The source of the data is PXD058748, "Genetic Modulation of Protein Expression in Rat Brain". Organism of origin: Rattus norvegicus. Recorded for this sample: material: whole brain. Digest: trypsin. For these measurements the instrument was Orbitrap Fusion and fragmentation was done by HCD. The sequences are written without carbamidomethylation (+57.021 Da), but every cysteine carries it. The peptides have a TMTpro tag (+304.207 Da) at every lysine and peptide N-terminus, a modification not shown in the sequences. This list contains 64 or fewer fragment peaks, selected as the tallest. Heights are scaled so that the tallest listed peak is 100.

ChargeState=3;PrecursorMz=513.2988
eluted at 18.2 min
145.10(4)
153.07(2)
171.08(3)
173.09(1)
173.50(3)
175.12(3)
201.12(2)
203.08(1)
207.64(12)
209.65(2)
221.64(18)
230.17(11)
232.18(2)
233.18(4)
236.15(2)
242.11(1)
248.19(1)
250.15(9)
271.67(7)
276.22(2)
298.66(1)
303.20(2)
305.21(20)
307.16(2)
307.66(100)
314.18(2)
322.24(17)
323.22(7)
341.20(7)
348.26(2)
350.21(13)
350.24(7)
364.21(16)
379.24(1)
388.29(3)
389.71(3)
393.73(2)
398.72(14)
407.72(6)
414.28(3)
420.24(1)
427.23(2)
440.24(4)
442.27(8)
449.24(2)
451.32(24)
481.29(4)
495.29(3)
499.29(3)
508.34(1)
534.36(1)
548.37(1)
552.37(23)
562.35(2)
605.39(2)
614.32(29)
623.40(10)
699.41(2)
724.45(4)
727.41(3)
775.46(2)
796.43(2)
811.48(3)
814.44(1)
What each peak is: {"internal TA-CO": 145.10, "internal TA": 173.09, "internal LS": 201.12, "b_1++": 221.64, "b_2++": 250.15, "b_3-H2O++": 298.66, "y_3-H2O++": 303.20, "cleaved tag": 305.21, "b_3++": 307.66, "b_4++": 364.21, "b_5-H2O++": 398.72, "b_5++": 407.72, "a_1": 414.28, "b_1": 442.27, "b_6-H2O++": 449.24, "y_1": 451.32, "b_2": 499.29, "y_2-H2O": 534.36, "y_2": 552.37, "y_3-H2O": 605.39, "b_3": 614.32, "y_3": 623.40, "a_4": 699.41, "y_4": 724.45, "b_4": 727.41, "b_5-H2O": 796.43, "y_5": 811.48, "b_5": 814.44}
Best hit: HGDLSTATK
Assignment confidence: 0.99
Modifications: only the fixed ones
Chemical formula: C54[13C]14H114N14[15N]4O21
Theoretical neutral mass: 1536.8757 Da
Precursor mass error: -0.7 ppm
Intensity explained: 69%
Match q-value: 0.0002
From protein: Actin binding LIM protein family, member 3 (Ablim3, A0ABK0M3S5)
Protein positions: 447-455
Precursor neutral mass: 1536.875 Da
Order not fixed by the main ion series: none